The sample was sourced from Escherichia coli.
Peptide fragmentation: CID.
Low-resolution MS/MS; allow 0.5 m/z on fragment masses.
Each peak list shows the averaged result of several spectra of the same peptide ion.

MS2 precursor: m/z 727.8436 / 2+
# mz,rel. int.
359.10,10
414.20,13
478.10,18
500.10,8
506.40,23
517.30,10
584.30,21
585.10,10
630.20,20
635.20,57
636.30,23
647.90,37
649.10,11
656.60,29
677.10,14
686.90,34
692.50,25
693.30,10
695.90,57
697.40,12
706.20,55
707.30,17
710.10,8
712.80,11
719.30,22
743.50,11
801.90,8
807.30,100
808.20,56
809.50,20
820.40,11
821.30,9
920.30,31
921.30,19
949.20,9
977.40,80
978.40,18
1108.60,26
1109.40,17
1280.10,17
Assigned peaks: {"359.10": "y3", "506.40": "y4", "635.20": "y5", "706.20": "y6", "807.30": "y7", "920.30": "y8", "977.40": "y9", "1108.60": "y10", "692.50": "y13 2+", "478.10": "b5", "820.40": "b9", "949.20": "b10", "630.20": "b7-H2O", "647.90": "y12-H2O 2+ or b7", "636.30": "y5 isotope", "707.30": "y6 isotope", "808.20": "y7 isotope", "921.30": "y8 isotope", "978.40": "y9 isotope", "1109.40": "y10 isotope"}
Candidate: AAGM[Oxidation]MGLTAEM[Oxidation]LAR (high)
Elemental formula: C58H103N17O20S3; Theoretical neutral mass: 1453.6727 Da; Cleavages seen: 9 of 13; Source protein: 3-ketoacyl-CoA thiolase FadA (fadA, P21151); Residues: 143-156; Taxon: Escherichia coli